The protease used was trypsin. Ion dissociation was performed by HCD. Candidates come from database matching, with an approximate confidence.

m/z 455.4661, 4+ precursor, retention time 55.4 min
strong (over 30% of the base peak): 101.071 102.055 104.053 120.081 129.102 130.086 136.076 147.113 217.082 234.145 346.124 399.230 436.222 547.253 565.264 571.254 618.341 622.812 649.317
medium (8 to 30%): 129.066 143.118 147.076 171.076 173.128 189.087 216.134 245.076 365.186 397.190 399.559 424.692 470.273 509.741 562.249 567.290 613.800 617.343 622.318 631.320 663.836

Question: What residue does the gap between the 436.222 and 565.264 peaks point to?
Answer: The spacing of 129.042 matches glutamate (E), whose residue mass is 129.043.

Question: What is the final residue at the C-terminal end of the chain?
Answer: K, that is, lysine.

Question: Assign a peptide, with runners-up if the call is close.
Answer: TDEFPRHGSNIEAMSK (prob. 0.99)

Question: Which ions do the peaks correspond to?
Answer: 102.055 [imm(E)] | 104.053 [imm(M)] | 120.081 [imm(F)] | 129.102 [y1-18] | 130.086 [y1-17] | 147.113 [y1] | 189.087 [a2] | 216.134 [y2-18] | 217.082 [b2] | 234.145 [y2] | 245.076 [internal DE] | 346.124 [b3] | 365.186 [y3] | 436.222 [y4] | 547.253 [y5-18] | 562.249 [b10-18^2] | 565.264 [y5] | 571.254 [b10^2] | 649.317 [internal PRHGSN] | 663.836 [y12^2]

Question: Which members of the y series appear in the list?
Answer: y1, y2, y3, y4, y5 and y12.

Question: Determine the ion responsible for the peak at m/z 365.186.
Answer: m/z 365.186: y3, the last 3 residues (MSK), charge 1+.